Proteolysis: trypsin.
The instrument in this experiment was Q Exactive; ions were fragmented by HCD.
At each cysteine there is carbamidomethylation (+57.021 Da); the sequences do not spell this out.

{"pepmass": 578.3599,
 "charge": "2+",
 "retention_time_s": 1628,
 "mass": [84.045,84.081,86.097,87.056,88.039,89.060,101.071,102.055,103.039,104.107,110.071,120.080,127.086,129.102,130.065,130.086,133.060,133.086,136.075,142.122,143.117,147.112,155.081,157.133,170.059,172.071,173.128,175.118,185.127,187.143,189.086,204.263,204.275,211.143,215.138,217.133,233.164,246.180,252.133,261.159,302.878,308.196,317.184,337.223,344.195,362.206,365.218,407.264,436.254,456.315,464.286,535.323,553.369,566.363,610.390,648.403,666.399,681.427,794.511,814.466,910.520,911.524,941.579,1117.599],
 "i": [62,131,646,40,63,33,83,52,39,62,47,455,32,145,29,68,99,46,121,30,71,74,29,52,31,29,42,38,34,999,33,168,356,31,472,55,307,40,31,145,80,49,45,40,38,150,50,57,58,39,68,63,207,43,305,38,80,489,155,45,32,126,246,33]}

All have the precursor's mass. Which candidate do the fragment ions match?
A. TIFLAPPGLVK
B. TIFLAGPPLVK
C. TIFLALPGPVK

It is B, TIFLAGPPLVK.

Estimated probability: 99%
Labelled peaks: [(84.08, "Imm-K-NH3"), (86.10, "Imm-L/I"), (120.08, "Imm-F"), (127.09, "int(GP-CO)"), (129.10, "y1-H2O"), (130.09, "y1-NH3"), (147.11, "y1"), (155.08, "int(GP)"), (157.13, "int(LA-CO)"), (185.13, "int(LA)"), (187.14, "a2"), (211.14, "int(PL)"), (215.14, "b2"), (233.16, "int(IF-CO)"), (246.18, "y2"), (252.13, "int(GPP)"), (261.16, "int(IF)"), (308.20, "int(PPL)"), (344.20, "b3-H2O"), (362.21, "b3"), (365.22, "int(GPPL)"), (407.26, "int(PPLV)"), (456.32, "y4"), (553.37, "y5"), (610.39, "y6"), (681.43, "y7"), (794.51, "y8"), (941.58, "y9")]